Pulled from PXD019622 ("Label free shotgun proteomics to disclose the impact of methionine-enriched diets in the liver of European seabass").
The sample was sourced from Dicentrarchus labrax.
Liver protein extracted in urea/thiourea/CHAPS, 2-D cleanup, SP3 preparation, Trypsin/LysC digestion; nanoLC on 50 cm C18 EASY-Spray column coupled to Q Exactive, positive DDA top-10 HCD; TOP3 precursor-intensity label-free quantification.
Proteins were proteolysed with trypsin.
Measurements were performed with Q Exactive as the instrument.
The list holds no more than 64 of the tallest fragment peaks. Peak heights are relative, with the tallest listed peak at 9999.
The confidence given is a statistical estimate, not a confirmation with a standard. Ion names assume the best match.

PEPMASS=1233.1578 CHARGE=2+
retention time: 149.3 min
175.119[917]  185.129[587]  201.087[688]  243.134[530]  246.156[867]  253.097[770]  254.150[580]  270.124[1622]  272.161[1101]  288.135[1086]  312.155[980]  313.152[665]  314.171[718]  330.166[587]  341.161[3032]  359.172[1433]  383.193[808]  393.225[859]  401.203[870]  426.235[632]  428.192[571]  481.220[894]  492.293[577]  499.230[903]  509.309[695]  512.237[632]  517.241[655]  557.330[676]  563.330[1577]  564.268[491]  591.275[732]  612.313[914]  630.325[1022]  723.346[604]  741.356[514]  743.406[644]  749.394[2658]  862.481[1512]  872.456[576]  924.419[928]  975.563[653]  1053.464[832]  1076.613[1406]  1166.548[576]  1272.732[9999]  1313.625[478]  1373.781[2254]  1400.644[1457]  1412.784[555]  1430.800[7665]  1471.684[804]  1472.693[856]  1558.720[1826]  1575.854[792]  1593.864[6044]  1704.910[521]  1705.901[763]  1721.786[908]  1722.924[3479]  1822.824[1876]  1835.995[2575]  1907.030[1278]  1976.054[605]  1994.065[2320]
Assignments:
mz,ion
175.119,y1+ +R
246.156,y2+ +A
393.225,y3+ +F
492.293,y4+ +V
563.330,y5+ +A
749.394,y7+ +GE
862.481,y8+ +I
975.563,y9+ +L
1076.613,y10+ +T
1272.732,y12+ +PV
1373.781,y13+ +T
1430.800,y14+ +G
1593.864,y15+ +Y
1835.995,y17+ +LE
1907.030,y18+ +A
1994.065,y19+ +S
288.135,b2+ +WT
359.172,b3+ +A
630.325,b6+ +ISA
743.406,b7+ +L
872.456,b8+ +E
1412.784,y14-H2O+
1575.854,y15-H2O+
1704.910,y16-H2O+
1976.054,y19-H2O+
270.124,b2-H2O+
341.161,b3-H2O+
612.313,b6-H2O+
185.129,int(AI)
201.087,int(EA)
243.134,int(LE)
254.150,int(AIS-H2O)
272.161,int(AIS)
314.171,int(ALE)
401.203,int(SALE)
1705.901,y16-H2O+ M+1
Top hit: WTAISALEYGTPVTLIGEAVFAR, 99%
Elemental formula: C115H177N27O33 | Theoretical neutral mass: 2464.3002 Da | Share of listed intensity explained: 71% | Bond coverage: 19 of 22 | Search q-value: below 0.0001 | Protein match: phosphogluconate dehydrogenase (NADP(+)-dependent, decarboxylating) (6PGDH, A0A0A0N1W7) | Position in protein: 48-70 | Order taken from the database: W1-T2, P12-V13, G17-E18